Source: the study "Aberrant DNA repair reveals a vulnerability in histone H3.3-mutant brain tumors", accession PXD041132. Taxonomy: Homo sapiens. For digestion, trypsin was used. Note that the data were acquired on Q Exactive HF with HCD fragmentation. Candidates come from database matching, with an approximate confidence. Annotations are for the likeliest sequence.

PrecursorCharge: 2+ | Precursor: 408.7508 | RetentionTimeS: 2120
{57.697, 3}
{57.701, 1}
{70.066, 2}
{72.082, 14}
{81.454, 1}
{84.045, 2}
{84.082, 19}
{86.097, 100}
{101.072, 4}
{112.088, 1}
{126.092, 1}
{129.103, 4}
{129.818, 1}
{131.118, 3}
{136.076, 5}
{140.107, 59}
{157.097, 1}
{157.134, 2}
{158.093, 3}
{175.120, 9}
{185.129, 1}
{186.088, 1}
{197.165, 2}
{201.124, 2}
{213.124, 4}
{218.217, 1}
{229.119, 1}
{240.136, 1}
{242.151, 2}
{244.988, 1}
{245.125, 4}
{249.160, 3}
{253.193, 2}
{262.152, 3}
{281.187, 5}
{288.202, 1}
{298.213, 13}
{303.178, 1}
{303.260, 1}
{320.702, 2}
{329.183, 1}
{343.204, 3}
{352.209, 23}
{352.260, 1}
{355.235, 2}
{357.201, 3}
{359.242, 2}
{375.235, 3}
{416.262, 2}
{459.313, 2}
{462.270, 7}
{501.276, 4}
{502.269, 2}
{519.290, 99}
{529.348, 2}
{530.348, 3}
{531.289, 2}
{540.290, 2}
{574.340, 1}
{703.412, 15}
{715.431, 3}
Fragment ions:
175.120: y1
262.152: y2
375.235: y3
462.270: y4
519.290: y5
703.412: y6
352.209: y6++
298.213: b2
355.235: b3
158.093: y1-NH3
245.125: y2-NH3
501.276: y5-H2O
502.269: y5-NH3
343.204: y6-H2O++
281.187: b2-NH3
213.124: b4-NH3++
201.124: int(SL)
242.151: int(K[Propionyl]G)
329.183: int(K[Propionyl]GS)
86.097: immonium L/I
112.088: immonium R-NH3
Top candidate: LK[Propionyl]GSLSR
Confidence: high
Competing matches: none in contention
PTMs: propionylation on K2 | Error: +0.7 ppm | Explained intensity: 65% | Backbone bonds with an ion: 6 of 6 | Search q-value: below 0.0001 | Protein: NADH dehydrogenase [ubiquinone] flavoprotein 1, mitochondrial (NDUFV1, P49821) | Protein positions: 53-59 | Observed mass: 815.487 Da | Order taken from the database: none